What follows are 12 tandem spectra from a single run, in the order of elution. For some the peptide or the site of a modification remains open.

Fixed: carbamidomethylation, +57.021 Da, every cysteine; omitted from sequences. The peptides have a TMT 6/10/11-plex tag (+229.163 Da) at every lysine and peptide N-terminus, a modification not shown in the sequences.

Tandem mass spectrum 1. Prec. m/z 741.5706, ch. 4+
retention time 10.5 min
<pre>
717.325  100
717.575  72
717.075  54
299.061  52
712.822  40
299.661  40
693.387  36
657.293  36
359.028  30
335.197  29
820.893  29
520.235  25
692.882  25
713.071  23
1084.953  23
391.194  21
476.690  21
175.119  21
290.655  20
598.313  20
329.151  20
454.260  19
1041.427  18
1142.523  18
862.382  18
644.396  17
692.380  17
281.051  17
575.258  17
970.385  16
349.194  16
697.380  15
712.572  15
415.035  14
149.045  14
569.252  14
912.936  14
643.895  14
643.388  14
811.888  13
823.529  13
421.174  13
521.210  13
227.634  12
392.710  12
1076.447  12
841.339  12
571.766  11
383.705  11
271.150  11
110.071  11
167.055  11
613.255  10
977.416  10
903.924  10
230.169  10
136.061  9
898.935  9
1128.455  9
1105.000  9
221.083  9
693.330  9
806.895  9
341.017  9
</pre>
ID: SHSGVSENDSRPASPSAES[Phospho]DHESER (confident, 99%)
Neutral mass: 2962.253 Da | Stretches of unproven order: S1-H2, E7-D9, S10-R11, P12-S14, P15-S16, A17-D20, S23-E24
Peak assignments: imm. H = 110.071, y1 = 175.119, b2++ = 227.634, whole tag = 230.169, b3++ = 271.150, b4-H2O++ = 290.655, b4++ = 299.661, y5++ = 329.151, b5++ = 349.194, b6-H2O++ = 383.705, y3 = 391.194, b6++ = 392.710, y7-H3PO4++ = 421.174, b2 = 454.260, y4 = 520.235, y9-H3PO4++ = 521.210, b9++ = 571.766, b4 = 598.313, y11-H3PO4++ = 613.255, y5 = 657.293, b11++ = 693.330, b5 = 697.380, parent-H3PO4++++ = 717.075, parent-H3PO4++++ M+1 = 717.325, parent-H3PO4++++ M+2 = 717.575, b14-H2O++ = 811.888, b14++ = 820.893, y7-H3PO4 = 841.339, y16-H3PO4++ = 862.382, b16-H2O++ = 903.924, b16++ = 912.936, y8-H3PO4 = 970.385, y9-H3PO4 = 1041.427, y20-H3PO4++ = 1084.953, b20-H3PO4++ = 1105.000, y10-H3PO4 = 1128.455, b9 = 1142.523

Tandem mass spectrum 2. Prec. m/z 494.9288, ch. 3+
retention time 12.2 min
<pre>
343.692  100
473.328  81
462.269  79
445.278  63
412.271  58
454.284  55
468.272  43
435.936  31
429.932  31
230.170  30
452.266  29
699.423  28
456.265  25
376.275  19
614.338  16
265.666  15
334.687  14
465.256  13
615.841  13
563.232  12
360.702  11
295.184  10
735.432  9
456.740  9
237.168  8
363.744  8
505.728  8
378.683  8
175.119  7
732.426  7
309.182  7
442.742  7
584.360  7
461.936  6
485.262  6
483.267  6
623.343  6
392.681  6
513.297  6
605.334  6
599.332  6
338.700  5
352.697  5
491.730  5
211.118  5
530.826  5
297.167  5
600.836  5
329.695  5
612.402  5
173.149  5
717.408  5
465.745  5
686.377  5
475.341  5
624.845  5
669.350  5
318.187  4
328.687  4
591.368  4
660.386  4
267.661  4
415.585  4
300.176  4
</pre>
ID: GSRSS[Phospho]PEPK (probable, 85%); alternatively GSRS[Phospho]SPEPK (unlikely, 15%)
The fragments leave the site open.
Neutral mass: 1481.765 Da | Stretches of unproven order: G1-R3, P6-E7
Peak assignments (first sequence): whole tag = 230.170, y2++ = 237.168, b3++ = 265.666, b4-H2O++ = 300.176, b4++ = 309.182, b5-H3PO4++ = 343.692, y1 = 376.275, b5++ = 392.681, b7-H3PO4++ = 456.740, parent-H3PO4+++ = 462.269, y2 = 473.328, b7++ = 505.728, b3-NH3 = 513.297, y3-H2O = 584.360, b5-H3PO4 = 686.377, y4 = 699.423

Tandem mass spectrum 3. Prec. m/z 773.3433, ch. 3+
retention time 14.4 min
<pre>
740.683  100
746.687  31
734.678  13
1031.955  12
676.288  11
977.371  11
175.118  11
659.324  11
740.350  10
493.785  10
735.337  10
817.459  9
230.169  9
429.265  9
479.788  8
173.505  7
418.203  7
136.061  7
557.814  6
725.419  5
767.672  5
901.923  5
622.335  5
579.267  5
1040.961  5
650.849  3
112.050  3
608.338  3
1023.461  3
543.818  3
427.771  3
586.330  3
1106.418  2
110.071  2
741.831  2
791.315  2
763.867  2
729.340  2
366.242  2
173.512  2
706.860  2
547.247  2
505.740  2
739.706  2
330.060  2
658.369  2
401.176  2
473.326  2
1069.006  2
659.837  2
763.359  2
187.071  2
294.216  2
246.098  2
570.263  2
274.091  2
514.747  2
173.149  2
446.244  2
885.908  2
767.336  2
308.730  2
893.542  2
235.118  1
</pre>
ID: KGSGS[Phospho]EQEGEDEEGGER (probable, 90%); alternatively KGS[Phospho]GSEQEGEDEEGGER (unlikely, 5%)
The fragments leave the site open.
Neutral mass: 2317.008 Da | Stretches of unproven order: G2-S3, G4-Q7, G9-E10, G14-E16
Peak assignments (first sequence): y1 = 175.118, int(EG) = 187.071, whole tag = 230.169, b1++ = 294.216, b3++ = 366.242, y4-NH3 = 401.176, y4 = 418.203, b5-H3PO4++ = 429.265, b6-H3PO4++ = 493.785, y5 = 547.247, b7-H3PO4++ = 557.814, b8-H3PO4++ = 622.335, b9-H3PO4++ = 650.849, y6 = 676.288, parent-H3PO4+++ = 740.683, parent-H2O+++ = 767.336, parent-NH3+++ = 767.672, y7 = 791.315, b13-H3PO4++ = 901.923, y9 = 977.371, b16-H3PO4++ = 1023.461, y10 = 1106.418

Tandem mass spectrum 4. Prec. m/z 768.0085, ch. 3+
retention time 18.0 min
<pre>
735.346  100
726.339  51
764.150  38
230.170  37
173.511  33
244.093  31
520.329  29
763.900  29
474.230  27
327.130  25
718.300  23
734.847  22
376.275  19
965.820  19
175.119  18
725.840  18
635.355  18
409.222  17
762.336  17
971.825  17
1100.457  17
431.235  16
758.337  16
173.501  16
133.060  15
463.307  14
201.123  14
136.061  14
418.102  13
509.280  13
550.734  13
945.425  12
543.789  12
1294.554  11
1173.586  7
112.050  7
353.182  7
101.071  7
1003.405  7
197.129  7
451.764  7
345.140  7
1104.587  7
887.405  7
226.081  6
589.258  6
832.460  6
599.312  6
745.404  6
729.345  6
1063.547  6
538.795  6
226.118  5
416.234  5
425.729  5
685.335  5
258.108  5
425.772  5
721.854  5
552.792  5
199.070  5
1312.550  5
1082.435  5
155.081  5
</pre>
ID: RSSQELSSPGS[Phospho]DSEDAGGAR (probable, 90%)
Neutral mass: 2301.004 Da | Stretches of unproven order: R1-E5, L6-S7, P9-D12, S13-D15, A16-A19
Peak assignments: imm. Q = 101.071, y1 = 175.119, whole tag = 230.170, int(DAG) = 244.093, int(SQE-H2O) = 327.130, int(SQE) = 345.140, b5++ = 409.222, y5 = 431.235, b7++ = 509.280, b8-H2O++ = 543.789, y12-H3PO4++ = 550.734, b8++ = 552.792, b12-H3PO4++ = 721.854, parent-H3PO4+++ = 735.346, y8 = 762.336, b15-H3PO4++ = 887.405, y11-H3PO4 = 1003.405, y12-H3PO4 = 1100.457, b8 = 1104.587

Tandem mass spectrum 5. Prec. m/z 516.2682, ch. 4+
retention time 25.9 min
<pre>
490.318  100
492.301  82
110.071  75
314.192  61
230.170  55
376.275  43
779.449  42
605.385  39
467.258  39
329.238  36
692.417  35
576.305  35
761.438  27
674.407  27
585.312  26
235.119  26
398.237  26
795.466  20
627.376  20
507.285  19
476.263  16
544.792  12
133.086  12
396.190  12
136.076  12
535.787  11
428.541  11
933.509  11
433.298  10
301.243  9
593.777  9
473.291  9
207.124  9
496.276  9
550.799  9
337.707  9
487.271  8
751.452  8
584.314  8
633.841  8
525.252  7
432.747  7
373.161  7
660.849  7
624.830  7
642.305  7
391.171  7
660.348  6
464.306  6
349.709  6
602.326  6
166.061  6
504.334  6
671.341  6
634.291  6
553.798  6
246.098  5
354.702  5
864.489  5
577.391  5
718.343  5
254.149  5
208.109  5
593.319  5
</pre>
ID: VYISSPHSS[Phospho]PAHNK (confident, 98%)
Neutral mass: 2061.044 Da | Stretches of unproven order: none
Peak assignments: imm. H = 110.071, imm. Y = 136.076, int(PH-CO) = 207.124, whole tag = 230.170, int(PH) = 235.119, a1 = 301.243, y3++ = 314.192, b1 = 329.238, y4++ = 349.709, y1 = 376.275, y8+++ = 396.190, y5++ = 398.237, y9+++ = 428.541, y6-H3PO4++ = 432.747, a2 = 464.306, y2-NH3 = 473.291, y7-H3PO4++ = 476.263, y2 = 490.318, b2 = 492.301, b7++ = 507.285, y7++ = 525.252, y8-H3PO4++ = 544.792, b8++ = 550.799, a3 = 577.391, b9-H3PO4++ = 585.312, y9-H3PO4++ = 593.319, y8++ = 593.777, b3 = 605.385, y3 = 627.376, b10-H3PO4++ = 633.841, y9++ = 642.305, b4-H2O = 674.407, b4 = 692.417, b11++ = 718.343, a5 = 751.452, b5-H2O = 761.438, b5 = 779.449, y5 = 795.466, y6-H3PO4 = 864.489

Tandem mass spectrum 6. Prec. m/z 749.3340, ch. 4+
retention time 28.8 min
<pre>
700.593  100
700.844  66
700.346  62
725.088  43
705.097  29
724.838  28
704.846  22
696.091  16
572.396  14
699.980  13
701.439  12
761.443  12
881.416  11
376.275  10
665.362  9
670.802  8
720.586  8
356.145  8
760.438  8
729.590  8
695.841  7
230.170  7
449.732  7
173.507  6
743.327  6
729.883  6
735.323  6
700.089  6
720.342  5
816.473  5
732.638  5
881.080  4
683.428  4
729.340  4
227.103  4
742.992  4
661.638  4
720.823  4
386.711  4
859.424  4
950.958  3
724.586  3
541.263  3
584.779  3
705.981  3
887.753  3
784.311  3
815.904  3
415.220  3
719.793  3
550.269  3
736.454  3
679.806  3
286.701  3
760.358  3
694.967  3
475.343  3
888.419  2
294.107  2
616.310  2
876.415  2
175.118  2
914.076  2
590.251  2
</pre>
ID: GEAERGS[Phospho]GGS[Phospho]SGDELREDDEPVK (likely, 80%); alternatively GEAERGS[Phospho]GGSS[Phospho]GDELREDDEPVK (unlikely, 15%)
The fragments leave the site open.
Neutral mass: 2993.307 Da
Peak assignments (first sequence): whole tag = 230.170, y3++ = 286.701, y1 = 376.275, b5++ = 386.711, b6++ = 415.220, b7-H3PO4++ = 449.732, y2 = 475.343, y3 = 572.396, b10-H3PO4++ = 590.251, b4 = 616.310, y9++ = 665.362, y4-H2O = 683.428, y4 = 701.439, b13-H3PO4++ = 719.793, parent-H3PO4++++ = 724.838, parent-H3PO4++++ M+1 = 725.088, y10++ = 729.883, b14-H3PO4++ = 784.311, y12++ = 815.904, y13++ = 859.424, y16-H3PO4++ = 950.958

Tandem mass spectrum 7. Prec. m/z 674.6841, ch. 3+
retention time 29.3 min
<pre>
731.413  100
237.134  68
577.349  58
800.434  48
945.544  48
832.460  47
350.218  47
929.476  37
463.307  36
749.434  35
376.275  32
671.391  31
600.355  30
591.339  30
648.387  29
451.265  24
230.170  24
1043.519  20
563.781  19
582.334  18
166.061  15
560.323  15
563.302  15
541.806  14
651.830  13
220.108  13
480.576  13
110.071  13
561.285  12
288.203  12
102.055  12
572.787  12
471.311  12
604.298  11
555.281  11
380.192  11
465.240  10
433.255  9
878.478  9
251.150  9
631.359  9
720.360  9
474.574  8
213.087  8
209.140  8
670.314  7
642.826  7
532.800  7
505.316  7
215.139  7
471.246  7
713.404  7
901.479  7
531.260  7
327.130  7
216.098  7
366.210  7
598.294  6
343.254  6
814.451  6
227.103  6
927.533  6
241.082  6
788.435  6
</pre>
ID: LQEAEENTETANSK (confident, 99%)
Neutral mass: 2021.030 Da | Stretches of unproven order: none
Peak assignments: imm. E = 102.055, int(NT) = 216.098, whole tag = 230.170, b1 = 343.254, y1 = 376.275, y2 = 463.307, b2 = 471.311, y3-NH3 = 560.323, y3 = 577.349, b3 = 600.355, y4-NH3 = 631.359, y4 = 648.387, b4 = 671.391, y5 = 749.434, b5 = 800.434, y6 = 878.478, a6 = 901.479, b6 = 929.476, b7 = 1043.519

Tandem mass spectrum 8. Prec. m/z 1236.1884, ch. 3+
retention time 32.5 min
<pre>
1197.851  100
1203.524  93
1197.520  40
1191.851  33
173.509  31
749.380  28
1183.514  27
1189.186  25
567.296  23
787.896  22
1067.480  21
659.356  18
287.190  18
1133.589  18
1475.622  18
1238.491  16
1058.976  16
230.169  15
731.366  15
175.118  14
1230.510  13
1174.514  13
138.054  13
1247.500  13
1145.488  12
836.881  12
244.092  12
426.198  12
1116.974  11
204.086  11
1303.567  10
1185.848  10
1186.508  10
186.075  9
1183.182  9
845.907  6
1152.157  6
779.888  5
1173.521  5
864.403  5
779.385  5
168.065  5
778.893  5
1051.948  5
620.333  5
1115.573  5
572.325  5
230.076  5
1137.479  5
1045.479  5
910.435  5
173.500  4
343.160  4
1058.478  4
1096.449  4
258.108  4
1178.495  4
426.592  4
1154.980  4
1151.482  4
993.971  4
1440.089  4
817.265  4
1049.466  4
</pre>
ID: GPTSSPCEEEGDEGEEDRTS[Phospho]DLRDEASSVTR (possible, 50%); alternatively GPTSSPCEEEGDEGEEDRT[Phospho]SDLRDEASSVTR (possible, 40%)
The fragments leave the site open.
Neutral mass: 3705.543 Da
Peak assignments (first sequence): y1 = 175.118, whole tag = 230.169, b1 = 287.190, y10++ = 567.296, b4 = 572.325, y6 = 620.333, b5 = 659.356, y7-H2O = 731.366, y7 = 749.380, y14-H3PO4++ = 787.896, y14++ = 836.881, y8 = 864.403, b8 = 1045.479, y18++ = 1051.948, y19-H3PO4++ = 1067.480, y10-H2O = 1115.573, y10 = 1133.589, b19-H2O++ = 1137.479, b9 = 1174.514, parent-H3PO4+++ = 1203.524, parent-NH3+++ = 1230.510, b21-H3PO4++ = 1238.491, b10 = 1303.567, b12 = 1475.622

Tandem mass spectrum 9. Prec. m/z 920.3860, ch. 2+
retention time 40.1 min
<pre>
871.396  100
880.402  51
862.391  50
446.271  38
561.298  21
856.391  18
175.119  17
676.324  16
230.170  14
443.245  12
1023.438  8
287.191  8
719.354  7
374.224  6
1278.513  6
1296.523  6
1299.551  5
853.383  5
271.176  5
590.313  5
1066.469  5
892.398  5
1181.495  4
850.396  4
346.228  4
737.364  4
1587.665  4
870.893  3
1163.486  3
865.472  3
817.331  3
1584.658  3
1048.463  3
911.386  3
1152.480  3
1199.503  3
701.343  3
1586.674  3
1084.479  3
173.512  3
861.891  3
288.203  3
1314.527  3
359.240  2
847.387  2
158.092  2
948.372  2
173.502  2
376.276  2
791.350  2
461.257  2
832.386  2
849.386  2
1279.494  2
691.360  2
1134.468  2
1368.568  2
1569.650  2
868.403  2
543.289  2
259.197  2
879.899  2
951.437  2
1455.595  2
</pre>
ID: GSS[Phospho]FEMTDDDSAIR (confident, 99%)
Neutral mass: 1838.757 Da | Stretches of unproven order: none
Peak assignments: y1-NH3 = 158.092, y1 = 175.119, whole tag = 230.170, a1 = 259.197, y2-NH3 = 271.176, b1 = 287.191, y2 = 288.203, a2 = 346.228, y3 = 359.240, b2 = 374.224, b3-H3PO4 = 443.245, y4 = 446.271, y5-H2O = 543.289, y5 = 561.298, b4-H3PO4 = 590.313, y6 = 676.324, b5-H3PO4 = 719.354, y7 = 791.350, b5 = 817.331, b6-H3PO4 = 850.396, parent-H3PO4++ = 871.396, y8 = 892.398, parent-H2O++ = 911.386, b6 = 948.372, b7-H3PO4 = 951.437, y9 = 1023.438, b8-H3PO4 = 1066.469, y10-H2O = 1134.468, y10 = 1152.480, b9-H3PO4 = 1181.495, b10-H3PO4 = 1296.523, y11 = 1299.551, y12-H3PO4 = 1368.568, y13-H3PO4 = 1455.595

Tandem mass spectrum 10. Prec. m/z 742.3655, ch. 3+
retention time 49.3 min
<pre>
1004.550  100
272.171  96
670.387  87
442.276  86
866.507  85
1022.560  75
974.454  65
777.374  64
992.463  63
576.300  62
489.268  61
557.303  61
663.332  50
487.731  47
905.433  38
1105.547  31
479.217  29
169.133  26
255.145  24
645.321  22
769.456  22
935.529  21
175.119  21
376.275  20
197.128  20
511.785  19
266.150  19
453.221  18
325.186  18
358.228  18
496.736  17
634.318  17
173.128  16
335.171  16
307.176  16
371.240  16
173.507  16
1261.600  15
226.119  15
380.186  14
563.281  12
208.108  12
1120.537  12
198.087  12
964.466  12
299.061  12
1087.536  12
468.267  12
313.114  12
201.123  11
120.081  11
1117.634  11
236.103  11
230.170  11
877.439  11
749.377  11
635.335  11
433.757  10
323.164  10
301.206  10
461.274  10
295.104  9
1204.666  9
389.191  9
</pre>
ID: AGMSSNQSISS[Phospho]PVLDAVPR (confident, 98%)
Neutral mass: 2224.075 Da | Stretches of unproven order: S10-S11
Peak assignments: int(PV-CO) = 169.133, int(SI-CO) = 173.128, y1 = 175.119, int(PV) = 197.128, int(SI) = 201.123, whole tag = 230.170, y2-NH3 = 255.145, y2 = 272.171, b1 = 301.206, b2 = 358.228, y3 = 371.240, y8++ = 433.757, y4 = 442.276, a3 = 461.274, y9-H3PO4++ = 468.267, b3 = 489.268, y10-H3PO4++ = 511.785, y5 = 557.303, b4 = 576.300, a5 = 635.335, b5-H2O = 645.321, b5 = 663.332, y6 = 670.387, a6 = 749.377, y7 = 769.456, b6 = 777.374, y8 = 866.507, a7 = 877.439, b7 = 905.433, y9-H3PO4 = 935.529, a8 = 964.466, b8-H2O = 974.454, b8 = 992.463, y10-H3PO4 = 1022.560, b9-H2O = 1087.536, b9 = 1105.547, y10 = 1120.537, b11-H3PO4 = 1261.600

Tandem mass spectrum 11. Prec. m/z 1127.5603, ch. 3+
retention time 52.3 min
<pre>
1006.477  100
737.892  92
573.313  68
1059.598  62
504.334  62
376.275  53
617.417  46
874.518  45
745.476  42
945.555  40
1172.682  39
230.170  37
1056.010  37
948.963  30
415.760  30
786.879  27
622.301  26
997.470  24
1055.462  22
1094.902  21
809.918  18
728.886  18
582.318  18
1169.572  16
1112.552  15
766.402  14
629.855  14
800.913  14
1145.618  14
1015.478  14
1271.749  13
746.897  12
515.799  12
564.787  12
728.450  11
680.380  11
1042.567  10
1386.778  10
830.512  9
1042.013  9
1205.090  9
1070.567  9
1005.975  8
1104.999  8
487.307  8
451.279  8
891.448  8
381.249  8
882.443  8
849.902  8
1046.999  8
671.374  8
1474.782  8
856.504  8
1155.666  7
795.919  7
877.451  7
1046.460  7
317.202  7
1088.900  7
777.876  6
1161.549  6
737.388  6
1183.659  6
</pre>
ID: SSKS[Phospho]AEDLTDGSYDDVLNAEQLQK (likely, 65%); alternatively S[Phospho]SKSAEDLTDGSYDDVLNAEQLQK (unlikely, 20%); alternatively SS[Phospho]KSAEDLTDGSYDDVLNAEQLQK (unlikely, 10%)
The fragments leave the site open.
Neutral mass: 3379.659 Da
Peak assignments (first sequence): whole tag = 230.170, b1 = 317.202, y1 = 376.275, b3++ = 381.249, b4-H3PO4++ = 415.760, b5-H3PO4++ = 451.279, y2-NH3 = 487.307, y2 = 504.334, b6-H3PO4++ = 515.799, b6++ = 564.787, b7-H3PO4++ = 573.313, y3 = 617.417, b7++ = 622.301, b8-H3PO4++ = 629.855, b9-H3PO4++ = 680.380, y4-NH3 = 728.450, b10-H3PO4++ = 737.892, y4 = 745.476, b11-H3PO4++ = 766.402, b10-H2O++ = 777.876, b10++ = 786.879, b12-H3PO4++ = 809.918, b4-H3PO4 = 830.512, b12-H2O++ = 849.902, y5-H2O = 856.504, y5 = 874.518, b13-H3PO4++ = 891.448, y6 = 945.555, b14-H3PO4++ = 948.963, b15-H3PO4++ = 1006.477, y7-NH3 = 1042.567, b15-H2O++ = 1046.460, b15++ = 1055.462, b16-H3PO4++ = 1056.010, y7 = 1059.598, parent-H3PO4+++ = 1094.902, b16++ = 1104.999, b17-H3PO4++ = 1112.552, b7-H3PO4 = 1145.618, y8-NH3 = 1155.666, b17++ = 1161.549, b18-H3PO4++ = 1169.572, y8 = 1172.682, b19-H3PO4++ = 1205.090, y9 = 1271.749, y10 = 1386.778, b10-H3PO4 = 1474.782

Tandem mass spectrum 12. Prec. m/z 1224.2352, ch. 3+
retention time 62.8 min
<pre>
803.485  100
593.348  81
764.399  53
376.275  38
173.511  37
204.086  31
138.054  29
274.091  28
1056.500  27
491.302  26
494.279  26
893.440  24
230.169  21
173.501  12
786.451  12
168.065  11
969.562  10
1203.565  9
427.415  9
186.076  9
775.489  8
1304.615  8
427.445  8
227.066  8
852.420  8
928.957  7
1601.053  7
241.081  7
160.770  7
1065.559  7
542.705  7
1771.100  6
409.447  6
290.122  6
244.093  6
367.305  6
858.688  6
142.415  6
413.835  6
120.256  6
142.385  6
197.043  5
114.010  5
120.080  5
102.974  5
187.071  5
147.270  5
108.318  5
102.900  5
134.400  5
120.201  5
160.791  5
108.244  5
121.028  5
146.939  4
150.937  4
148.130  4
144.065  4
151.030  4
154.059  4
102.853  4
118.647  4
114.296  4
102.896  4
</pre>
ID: YTVPLPS[Phospho]PVQDSENLSGESGTFYEGTDDK (likely, 80%)
Neutral mass: 3669.684 Da
Peak assignments: imm. F = 120.080, int(GE) = 187.071, whole tag = 230.169, int(QD) = 244.093, y1 = 376.275, y2 = 491.302, b2 = 494.279, b3 = 593.348, y5 = 764.399, a5 = 775.489, b5 = 803.485, y6 = 893.440, b7-H3PO4 = 969.562, y7 = 1056.500, y8 = 1203.565, y9 = 1304.615

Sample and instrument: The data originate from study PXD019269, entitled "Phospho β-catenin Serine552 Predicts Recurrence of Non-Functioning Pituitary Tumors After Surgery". Origin (species): Homo sapiens. Conditions of this sample: material: pituitary tumour tissue; clinical group: non-functioning pituitary tumour; extract: TiO2 phosphopeptide enrichment; tmt channels: non-invasive/non-recurrent (126), invasive (127, 129), recurrent (130); fraction: bRPLC fraction 12. The peptides result from digestion with trypsin. The fragmentation method was HCD, and the measurements were made on LTQ Orbitrap.